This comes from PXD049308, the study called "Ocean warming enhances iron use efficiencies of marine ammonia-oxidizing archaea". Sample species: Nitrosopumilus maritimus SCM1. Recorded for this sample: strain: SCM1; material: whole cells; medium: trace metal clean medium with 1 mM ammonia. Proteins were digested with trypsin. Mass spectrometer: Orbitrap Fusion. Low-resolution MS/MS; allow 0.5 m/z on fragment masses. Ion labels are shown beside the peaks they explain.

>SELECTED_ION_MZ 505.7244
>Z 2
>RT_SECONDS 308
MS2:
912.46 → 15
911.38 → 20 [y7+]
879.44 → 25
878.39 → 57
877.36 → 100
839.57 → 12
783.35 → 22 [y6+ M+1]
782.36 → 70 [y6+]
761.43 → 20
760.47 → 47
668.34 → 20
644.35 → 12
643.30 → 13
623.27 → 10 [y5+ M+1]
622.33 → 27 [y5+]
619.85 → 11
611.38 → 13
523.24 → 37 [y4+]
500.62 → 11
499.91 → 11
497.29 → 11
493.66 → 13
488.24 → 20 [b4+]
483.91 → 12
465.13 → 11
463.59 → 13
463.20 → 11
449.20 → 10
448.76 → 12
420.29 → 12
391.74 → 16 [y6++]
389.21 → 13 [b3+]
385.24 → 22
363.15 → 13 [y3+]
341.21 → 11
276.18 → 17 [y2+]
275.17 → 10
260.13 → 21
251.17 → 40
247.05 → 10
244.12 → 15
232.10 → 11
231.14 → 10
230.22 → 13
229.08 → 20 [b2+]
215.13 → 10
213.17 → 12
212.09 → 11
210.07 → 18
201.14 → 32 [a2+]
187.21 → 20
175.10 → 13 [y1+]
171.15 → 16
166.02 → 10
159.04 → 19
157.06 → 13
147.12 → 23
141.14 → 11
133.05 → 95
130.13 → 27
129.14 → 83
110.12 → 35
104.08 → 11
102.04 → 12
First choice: VEC[Carbamidomethyl]VC[Carbamidomethyl]STR - 99%
Formula: C38H67N13O15S2 | Intensity explained: 24% | Bonds covered: 7 of 7 | Protein match: Exosome complex component Csl4 (csl4, A9A5Y4) | Protein positions: 93-100 | Species: Nitrosopumilus maritimus | Observed mass: 1009.434 Da